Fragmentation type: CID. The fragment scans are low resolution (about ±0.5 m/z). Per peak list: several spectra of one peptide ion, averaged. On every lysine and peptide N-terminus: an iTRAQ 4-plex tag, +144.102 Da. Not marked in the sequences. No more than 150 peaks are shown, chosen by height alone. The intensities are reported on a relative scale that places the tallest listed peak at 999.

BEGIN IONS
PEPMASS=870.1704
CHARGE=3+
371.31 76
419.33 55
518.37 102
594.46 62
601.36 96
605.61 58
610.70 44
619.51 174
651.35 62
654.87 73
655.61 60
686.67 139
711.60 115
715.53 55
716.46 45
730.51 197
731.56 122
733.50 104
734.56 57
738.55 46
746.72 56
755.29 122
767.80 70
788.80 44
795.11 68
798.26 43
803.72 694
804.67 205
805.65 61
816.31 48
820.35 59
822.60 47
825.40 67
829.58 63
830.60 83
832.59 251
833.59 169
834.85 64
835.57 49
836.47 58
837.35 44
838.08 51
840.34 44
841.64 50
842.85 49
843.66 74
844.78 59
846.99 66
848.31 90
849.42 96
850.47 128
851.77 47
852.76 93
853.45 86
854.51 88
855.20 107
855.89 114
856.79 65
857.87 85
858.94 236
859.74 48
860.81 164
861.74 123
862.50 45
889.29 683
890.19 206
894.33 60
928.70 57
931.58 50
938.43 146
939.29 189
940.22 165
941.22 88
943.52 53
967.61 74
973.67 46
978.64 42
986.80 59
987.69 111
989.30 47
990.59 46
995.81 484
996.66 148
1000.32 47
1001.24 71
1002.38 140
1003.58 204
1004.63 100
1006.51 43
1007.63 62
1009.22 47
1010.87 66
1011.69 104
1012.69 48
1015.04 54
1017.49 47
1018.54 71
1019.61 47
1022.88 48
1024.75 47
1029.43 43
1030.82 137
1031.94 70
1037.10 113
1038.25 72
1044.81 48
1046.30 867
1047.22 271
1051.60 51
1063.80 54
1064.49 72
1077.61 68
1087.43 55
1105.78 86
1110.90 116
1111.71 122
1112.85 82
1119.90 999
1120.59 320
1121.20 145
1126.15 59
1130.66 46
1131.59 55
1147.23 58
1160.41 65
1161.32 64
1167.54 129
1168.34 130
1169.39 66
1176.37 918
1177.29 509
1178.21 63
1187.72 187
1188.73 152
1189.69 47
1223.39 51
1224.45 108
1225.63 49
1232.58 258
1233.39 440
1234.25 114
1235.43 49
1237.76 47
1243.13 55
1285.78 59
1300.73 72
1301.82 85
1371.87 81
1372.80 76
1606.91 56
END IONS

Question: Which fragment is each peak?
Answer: b(2) = 371.31, y(3) = 419.33, b(3) = 518.37, b(4)-H2O = 601.36, b(4) or b(10) 2+ = 619.51, b(11) 2+ = 654.87, y(11) 2+ = 686.67, b(12) 2+ = 711.60, y(6) = 730.51, y(6) iso1 = 731.56, b(5) = 733.50, b(5) iso1 = 734.56, y(12) 2+ = 755.29, y(13) 2+ = 803.72, b(6) = 832.59, b(6) iso1 = 833.59, y(14) 2+ = 860.81, y(15) 2+ = 889.29, y(16) 2+ = 938.43, y(17) 2+ = 995.81, b(8) = 1003.58, b(8) iso1 = 1004.63, y(18) 2+ = 1046.30, y(19) 2+ = 1119.90, y(8) = 1130.66, y(20) 2+ = 1176.37, y(9) = 1187.72, y(9) iso1 = 1188.73, b(10) = 1237.76, y(10) = 1300.73, y(11) = 1371.87, y(11) iso1 = 1372.80, b(14) = 1606.91

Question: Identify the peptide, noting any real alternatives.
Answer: IIFTNVGNPHALGQKPLTFPR
How sure: very strong

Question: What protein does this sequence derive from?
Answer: Glutamate--glyoxylate aminotransferase 1 (GGAT1, Q9LR30), residues 40 to 60; the same sequence is also encoded elsewhere (other genes: 1).

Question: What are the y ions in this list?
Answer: y3, y6, y8, y9, y10, y11, y12, y13, y14, y15, y16, y17, y18, y19 and y20.

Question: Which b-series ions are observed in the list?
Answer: b2, b3, b5, b6, b8, b10, b11, b12 and b14.